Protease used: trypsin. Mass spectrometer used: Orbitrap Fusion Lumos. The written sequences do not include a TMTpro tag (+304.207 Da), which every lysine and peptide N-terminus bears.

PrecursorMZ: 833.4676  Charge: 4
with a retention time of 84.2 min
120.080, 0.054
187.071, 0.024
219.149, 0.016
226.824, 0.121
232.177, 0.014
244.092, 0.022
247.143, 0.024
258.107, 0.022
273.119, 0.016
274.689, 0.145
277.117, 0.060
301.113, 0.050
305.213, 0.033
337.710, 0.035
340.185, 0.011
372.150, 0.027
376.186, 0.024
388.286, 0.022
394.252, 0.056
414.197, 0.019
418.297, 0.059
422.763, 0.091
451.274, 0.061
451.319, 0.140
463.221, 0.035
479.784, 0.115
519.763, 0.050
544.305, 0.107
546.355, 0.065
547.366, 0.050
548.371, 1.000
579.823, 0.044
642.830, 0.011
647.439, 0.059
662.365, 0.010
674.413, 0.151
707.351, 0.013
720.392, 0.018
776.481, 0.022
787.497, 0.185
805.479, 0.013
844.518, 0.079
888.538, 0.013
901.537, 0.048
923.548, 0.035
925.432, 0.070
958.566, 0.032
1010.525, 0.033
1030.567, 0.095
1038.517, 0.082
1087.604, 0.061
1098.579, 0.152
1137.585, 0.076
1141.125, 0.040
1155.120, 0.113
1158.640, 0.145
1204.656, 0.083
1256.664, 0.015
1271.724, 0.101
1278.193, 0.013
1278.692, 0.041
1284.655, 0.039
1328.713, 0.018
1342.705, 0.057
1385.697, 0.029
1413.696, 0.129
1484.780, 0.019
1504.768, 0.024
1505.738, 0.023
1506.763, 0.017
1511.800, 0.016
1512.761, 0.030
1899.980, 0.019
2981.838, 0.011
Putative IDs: {"LQQLGGGEAIPLEGREENIVFEVPK": 0.99}
PTMs: only the fixed ones; Chemical formula: C137[13C]14H246N34[15N]4O45; Mass error: -2.0 ppm; Matched intensity: 66%; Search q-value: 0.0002; Measured neutral mass: 3329.841 Da
Fragment assignments:
- y_1+, 451.319
- y_2+, 548.371
- y_2++, 274.689
- y_3+, 647.439
- y_4+, 776.481
- y_5+, 923.548
- y_15++, 1030.567
- b_1+, 418.297
- b_2+, 546.355
- b_3+, 674.413
- b_4+, 787.497
- b_5+, 844.518
- b_6+, 901.537
- b_7+, 958.566
- b_8+, 1087.604
- b_9+, 1158.640
- b_10+, 1271.724
- b_18++, 1098.579
- b_19++, 1155.120
- b_20++, 1204.656
- b_21++, 1278.193
- b_22++, 1342.705
- int(GE), 187.071
- int(VF-CO), 219.149
- int(EN), 244.092
- int(VF), 247.143
- int(GEA), 258.107
- int(FE), 277.117
- int(GGGE), 301.113
- int(PLE), 340.185
- int(VFE), 376.186
- immonium F, 120.080
- intact tag, 305.213